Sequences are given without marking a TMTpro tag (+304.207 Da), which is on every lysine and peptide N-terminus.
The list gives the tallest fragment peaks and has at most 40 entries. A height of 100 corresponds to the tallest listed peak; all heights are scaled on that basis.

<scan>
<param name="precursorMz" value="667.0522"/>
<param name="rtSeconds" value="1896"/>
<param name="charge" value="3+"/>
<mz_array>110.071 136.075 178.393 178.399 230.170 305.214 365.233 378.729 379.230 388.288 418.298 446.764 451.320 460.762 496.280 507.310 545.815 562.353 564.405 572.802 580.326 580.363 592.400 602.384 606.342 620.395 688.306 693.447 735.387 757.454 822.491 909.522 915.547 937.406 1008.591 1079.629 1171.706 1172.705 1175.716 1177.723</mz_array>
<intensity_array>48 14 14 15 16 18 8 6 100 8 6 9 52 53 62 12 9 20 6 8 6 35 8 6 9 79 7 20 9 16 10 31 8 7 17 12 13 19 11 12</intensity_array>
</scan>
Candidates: {"TTLHYAVSELEK": "99%"}
Chemical formula: C78[13C]14H149N17[15N]4O27
Calculated mass: 1998.1283 Da
Precursor error: +3.2 ppm
Intensity explained: 77%
From protein: Xanthine phosphoribosyltransferase 1 (XPT1, P47165)
Protein positions: 121-132
Measured neutral mass: 1998.135 Da
Interpreted peaks:
* 451.320 = y1
* 580.363 = y2
* 693.447 = y3
* 822.491 = y4
* 909.522 = y5
* 1008.591 = y6
* 1079.629 = y7
* 507.310 = b2
* 620.395 = b3
* 757.454 = b4
* 379.230 = b4^2+
* 460.762 = b5^2+
* 496.280 = b6^2+
* 545.815 = b7^2+
* 562.353 = y2-18
* 602.384 = b3-18
* 580.326 = b8-18^2+
* 592.400 = a3
* 110.071 = imm H
* 136.075 = imm Y
* 305.214 = whole tag

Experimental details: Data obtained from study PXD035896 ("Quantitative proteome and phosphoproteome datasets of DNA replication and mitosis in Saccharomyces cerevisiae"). Sample origin: Saccharomyces cerevisiae. Conditions of this sample: strain: W303; material: cells; genotype: wild type; medium: YEPD (yeast extract, peptone, glucose); method: TMT isobaric labelling. Digestion protease: trypsin. Note that fragmentation was by HCD.